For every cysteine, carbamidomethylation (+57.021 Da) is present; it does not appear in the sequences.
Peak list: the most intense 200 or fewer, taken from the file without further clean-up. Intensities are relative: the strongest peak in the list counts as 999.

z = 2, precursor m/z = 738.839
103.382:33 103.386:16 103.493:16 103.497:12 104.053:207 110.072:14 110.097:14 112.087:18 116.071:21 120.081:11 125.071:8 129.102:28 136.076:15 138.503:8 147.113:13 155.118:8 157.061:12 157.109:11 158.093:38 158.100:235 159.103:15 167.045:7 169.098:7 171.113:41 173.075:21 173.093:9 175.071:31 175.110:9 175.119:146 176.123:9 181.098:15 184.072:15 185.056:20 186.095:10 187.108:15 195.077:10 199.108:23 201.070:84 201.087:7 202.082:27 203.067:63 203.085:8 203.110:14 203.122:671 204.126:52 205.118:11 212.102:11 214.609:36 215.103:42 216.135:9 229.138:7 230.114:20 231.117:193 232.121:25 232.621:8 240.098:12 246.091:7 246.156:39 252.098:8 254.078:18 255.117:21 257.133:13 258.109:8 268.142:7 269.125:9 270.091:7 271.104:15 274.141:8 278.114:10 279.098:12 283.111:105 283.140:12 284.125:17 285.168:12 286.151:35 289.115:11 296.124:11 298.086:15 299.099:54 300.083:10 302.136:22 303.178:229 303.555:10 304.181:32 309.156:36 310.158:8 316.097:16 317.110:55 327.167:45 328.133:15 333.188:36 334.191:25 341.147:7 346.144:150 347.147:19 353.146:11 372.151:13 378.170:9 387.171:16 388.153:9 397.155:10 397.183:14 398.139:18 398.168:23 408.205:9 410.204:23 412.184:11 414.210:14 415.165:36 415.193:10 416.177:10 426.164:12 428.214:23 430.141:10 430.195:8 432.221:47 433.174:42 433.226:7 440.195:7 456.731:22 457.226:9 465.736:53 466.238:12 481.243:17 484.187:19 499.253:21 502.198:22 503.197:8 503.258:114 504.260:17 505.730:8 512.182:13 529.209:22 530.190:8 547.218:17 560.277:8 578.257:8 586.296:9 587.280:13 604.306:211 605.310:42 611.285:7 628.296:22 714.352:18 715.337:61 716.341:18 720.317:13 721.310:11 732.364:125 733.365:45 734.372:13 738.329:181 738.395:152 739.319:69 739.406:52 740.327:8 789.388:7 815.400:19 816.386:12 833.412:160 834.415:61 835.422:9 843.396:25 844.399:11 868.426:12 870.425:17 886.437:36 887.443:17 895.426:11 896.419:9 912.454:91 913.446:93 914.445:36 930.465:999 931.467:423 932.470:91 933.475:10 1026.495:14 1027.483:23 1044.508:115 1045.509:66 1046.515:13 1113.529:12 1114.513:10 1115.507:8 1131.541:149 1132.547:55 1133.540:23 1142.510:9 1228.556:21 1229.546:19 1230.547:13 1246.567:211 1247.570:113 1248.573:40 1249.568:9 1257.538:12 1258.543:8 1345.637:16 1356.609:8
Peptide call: MVDSNPTQTAEQR - 0.99
Source protein: ATP synthase subunit delta (atpH, P63658)
Species: Staphylococcus aureus
Precursor neutral mass: 1475.663 Da
Residues the ladder does not order: none
Fragment ions: y8+ (930.47); a2+ (203.12); y8+ iso1 (931.47); y2+ (303.18); y5+ (604.31); y11+ (1246.57); imm M (104.05); b2+ (231.12); y7+ (833.41); b3+ (346.14); y10+ (1131.54); y1+ (175.12); y6+ (732.36); y9+ (1044.51); y4+ (503.26); y11+ iso1 (1247.57); y8-NH3+ (913.45); y8+ iso2 (932.47); y8-H2O+ (912.45); y9+ iso1 (1045.51); internal DS (203.07); y7+ iso1 (834.42); y6-NH3+ (715.34); internal DSN (317.11); y10+ iso1 (1132.55); internal DSN-H2O (299.10); y8++ (465.74); a2+ iso1 (204.13); y3+ (432.22); internal PTQ (327.17); y6+ iso1 (733.37); internal VD (215.10); y5+ iso1 (605.31); b4+ (433.17); internal PT-CO (171.11); y11+ iso2 (1248.57); y1-NH3+ (158.09); y8-NH3+ iso1 (914.45); internal PTQ-H2O (309.16); b4-H2O+ (415.17); y2-NH3+ (286.15); y2+ iso1 (304.18); internal DS-CO (175.07); internal SN (202.08); b2+ iso1 (232.12); internal PT (199.11); y9-NH3+ (1027.48); internal PTQT (428.21); internal VDS (302.14); y8-H2O++ (456.73); b5-H2O+ (529.21); internal PTQTAE (628.30); internal PTQTA (499.25); y11-H2O+ (1228.56); internal DS-H2O (185.06); internal TQ (230.11); y7-H2O+ (815.40); b3+ iso1 (347.15); imm R-NH3 (112.09); y6-H2O+ (714.35); y6-NH3+ iso1 (716.34); b5+ (547.22); y4+ iso1 (504.26); internal VDS-H2O (284.13); y12+ (1345.64); internal VD-CO (187.11); internal PT-H2O (181.10); b3-H2O+ (328.13); internal SN-H2O (184.07); y9-H2O+ (1026.50); y3-H2O+ (414.21); y9+ iso2 (1046.52); y5-NH3+ (587.28); y6+ iso2 (734.37); y7-NH3+ (816.39); y2-H2O+ (285.17); y8++ iso1 (466.24); y10-H2O+ (1113.53); internal EQ-H2O (240.10); internal NP (212.10); y1-H2O+ (157.11); internal VDSN (416.18); y3-NH3+ (415.19); y10-NH3+ (1114.51); y8+ iso3 (933.48); y5-H2O+ (586.30); internal TA (173.09); y1+ iso1 (176.12); y11+ iso3 (1249.57); y7-H2O++ (408.21); y7+ iso2 (835.42); y8-NH3++ (457.23); b5-NH3+ (530.19); internal QTAE (430.20); y10-NH3+ iso1 (1115.51); internal PTQ-H2O iso1 (310.16); internal SN iso1 (203.09); internal EQ (258.11); internal AE (201.09); y3+ iso1 (433.23)

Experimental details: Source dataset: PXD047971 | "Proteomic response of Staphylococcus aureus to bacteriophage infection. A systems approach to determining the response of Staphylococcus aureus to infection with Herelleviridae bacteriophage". The origin of the sample is Staphylococcus aureus. Recorded for this sample: strain: SA191REV (sequence type 239); material: cells; medium: LB. The proteins were cleaved with trypsin. Measured on Q Exactive HF.